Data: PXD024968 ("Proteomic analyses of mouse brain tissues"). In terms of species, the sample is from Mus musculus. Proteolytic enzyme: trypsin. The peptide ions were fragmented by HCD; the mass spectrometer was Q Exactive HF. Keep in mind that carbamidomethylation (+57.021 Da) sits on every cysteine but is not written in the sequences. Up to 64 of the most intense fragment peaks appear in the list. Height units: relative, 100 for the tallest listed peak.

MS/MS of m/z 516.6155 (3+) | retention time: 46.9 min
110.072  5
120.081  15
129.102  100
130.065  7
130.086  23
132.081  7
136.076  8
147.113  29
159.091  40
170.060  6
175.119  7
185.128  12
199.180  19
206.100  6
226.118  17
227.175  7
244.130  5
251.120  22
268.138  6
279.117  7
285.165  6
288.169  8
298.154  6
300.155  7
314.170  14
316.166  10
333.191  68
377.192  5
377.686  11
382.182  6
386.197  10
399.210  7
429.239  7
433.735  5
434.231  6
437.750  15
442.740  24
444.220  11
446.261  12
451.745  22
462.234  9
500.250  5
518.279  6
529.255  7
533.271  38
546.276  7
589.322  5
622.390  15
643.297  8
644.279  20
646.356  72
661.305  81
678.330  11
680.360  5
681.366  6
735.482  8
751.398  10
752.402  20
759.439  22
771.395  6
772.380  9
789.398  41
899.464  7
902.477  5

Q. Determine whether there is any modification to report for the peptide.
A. No, there is none to report.

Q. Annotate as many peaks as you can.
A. 147.113 -> y1 +K, 333.191 -> y2 +W, 462.234 -> y3 +E, 533.271 -> y4 +A, 646.356 -> y5 +L, 759.439 -> y6 +I, 285.165 -> b2 +QR, 399.210 -> b3 +N, 546.276 -> b4 +F, 661.305 -> b5 +D, 789.398 -> b6 +K, 902.477 -> b7 +I, 451.745 -> b7 2+, 129.102 -> y1-H2O, 130.086 -> y1-NH3, 316.166 -> y2-NH3, 444.220 -> y3-H2O, 268.138 -> b2-NH3, 382.182 -> b3-NH3, 529.255 -> b4-NH3, 643.297 -> b5-H2O, 644.279 -> b5-NH3, 771.395 -> b6-H2O, 772.380 -> b6-NH3, 386.197 -> b6-H2O 2+, 442.740 -> b7-H2O 2+, 518.279 -> a4, 185.128 -> int. LA, 199.180 -> int. IL-CO, 227.175 -> int. IL, 244.130 -> int. DK, 314.170 -> int. LAE, 500.250 -> int. LAEW, 120.081 -> imm(F), 159.091 -> imm(W)

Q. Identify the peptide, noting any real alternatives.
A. {"QRNFDKILAEWK": "confident"}

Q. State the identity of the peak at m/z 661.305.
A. What appears at m/z 661.305 is b5, namely the first 5 residues (QRNFD), charge 1+.